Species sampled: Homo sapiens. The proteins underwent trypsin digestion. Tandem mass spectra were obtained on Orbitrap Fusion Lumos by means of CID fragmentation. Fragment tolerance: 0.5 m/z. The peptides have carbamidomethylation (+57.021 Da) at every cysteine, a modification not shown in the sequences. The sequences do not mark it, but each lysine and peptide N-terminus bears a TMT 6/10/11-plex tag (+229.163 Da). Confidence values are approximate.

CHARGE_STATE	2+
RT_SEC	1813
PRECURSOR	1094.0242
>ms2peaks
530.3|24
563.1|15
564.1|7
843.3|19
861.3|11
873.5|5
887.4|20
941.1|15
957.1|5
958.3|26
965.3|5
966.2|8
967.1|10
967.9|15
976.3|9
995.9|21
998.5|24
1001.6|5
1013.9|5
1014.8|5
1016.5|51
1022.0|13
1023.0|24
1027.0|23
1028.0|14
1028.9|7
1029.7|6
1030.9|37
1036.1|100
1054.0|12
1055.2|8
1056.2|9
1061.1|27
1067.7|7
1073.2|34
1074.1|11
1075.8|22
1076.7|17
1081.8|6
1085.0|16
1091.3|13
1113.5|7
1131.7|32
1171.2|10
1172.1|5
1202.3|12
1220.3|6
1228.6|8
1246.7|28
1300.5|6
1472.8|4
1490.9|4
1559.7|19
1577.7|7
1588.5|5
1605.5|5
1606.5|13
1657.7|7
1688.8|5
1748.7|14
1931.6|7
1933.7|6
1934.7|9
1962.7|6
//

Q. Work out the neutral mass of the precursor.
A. Subtract 1.00728 from the m/z and multiply the result by 2: 2186.034 Da.

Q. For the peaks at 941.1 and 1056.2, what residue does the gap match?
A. Gap 115.1: aspartate (D), residue mass 115.0.

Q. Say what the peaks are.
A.
530.3 y3
887.4 y4
1016.5 y5
1131.7 y6
1246.7 y7
1490.9 y9
941.1 b6
1056.2 b7
1171.2 b8
1300.5 b9
1657.7 b10
998.5 y5-H2O
1113.5 y6-H2O
1228.6 y7-H2O
1472.8 y9-H2O
1688.8 y11-H3PO4
873.5 y12-H3PO4²⁺
843.3 b6-H3PO4
958.3 b7-H3PO4
1073.2 b8-H3PO4
1202.3 b9-H3PO4
1559.7 b10-H3PO4
1085.0 precursor-H2O²⁺
1074.1 b8-H3PO4 iso1
1172.1 b8 iso1

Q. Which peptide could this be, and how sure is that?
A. NGS[Phospho]EEDDDEKPGK (0.99)

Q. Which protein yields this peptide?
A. Ubinuclein-2 (UBN2, Q6ZU65), residues 582 to 594.